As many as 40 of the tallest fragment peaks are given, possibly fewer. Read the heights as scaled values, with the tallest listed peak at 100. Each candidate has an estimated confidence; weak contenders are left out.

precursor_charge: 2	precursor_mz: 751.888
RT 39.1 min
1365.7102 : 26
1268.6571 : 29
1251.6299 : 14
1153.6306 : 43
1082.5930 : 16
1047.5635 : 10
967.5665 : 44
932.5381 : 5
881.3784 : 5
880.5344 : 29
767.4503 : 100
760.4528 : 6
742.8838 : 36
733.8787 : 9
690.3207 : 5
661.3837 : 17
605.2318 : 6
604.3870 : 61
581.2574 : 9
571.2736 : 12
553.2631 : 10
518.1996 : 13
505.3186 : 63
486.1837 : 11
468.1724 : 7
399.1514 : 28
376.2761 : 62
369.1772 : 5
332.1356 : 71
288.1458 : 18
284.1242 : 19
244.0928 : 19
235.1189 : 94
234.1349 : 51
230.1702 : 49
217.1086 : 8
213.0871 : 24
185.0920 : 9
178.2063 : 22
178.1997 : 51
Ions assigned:
185.0920: int PD-CO
213.0871: int PD
217.1086: b2-H2O
230.1702: intact tag
235.1189: b2
284.1242: int PDA
332.1356: b3-H2O
376.2761: y1
399.1514: int PDAD
486.1837: int PDADS
505.3186: y2
518.1996: b5-H2O
604.3870: y3
605.2318: b6-H2O
742.8838: p-H2O^2
767.4503: y4
880.5344: y5
881.3784: b8-H2O
967.5665: y6
1082.5930: y7
1153.6306: y8
1251.6299: y9-NH3
1268.6571: y9
1365.7102: y10
Ranking:
#1 HPDADSLYVEK[TMT6plex]: 0.99
Modifications: a TMT 6/10/11-plex tag on K11
Chemical formula: C64[13C]4H104N15[15N]O22
Theoretical neutral mass: 1501.7616 Da
Share of listed intensity explained: 77%
Cleavages seen: 10 of 10
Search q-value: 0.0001
Protein match: Tyrosine--tRNA ligase, cytoplasmic (Yars1, Q91WQ3)
Position in protein: 381-391
Protein's organism: Mus musculus
Observed mass: 1501.761 Da
Order not fixed by the main ion series: none

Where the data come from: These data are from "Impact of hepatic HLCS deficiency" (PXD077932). Material from Mus musculus was analysed. The sample: run type: fraction series; material: liver; genotype: Hlcs floxed; time: 24 h fasted; tmt mix: eGFP-injected control and iCre-injected Hlcs liver knockout; fraction: 6. Proteolytic enzyme: trypsin. Mass spectrometer: Orbitrap Fusion Lumos. Fragmentation method: HCD.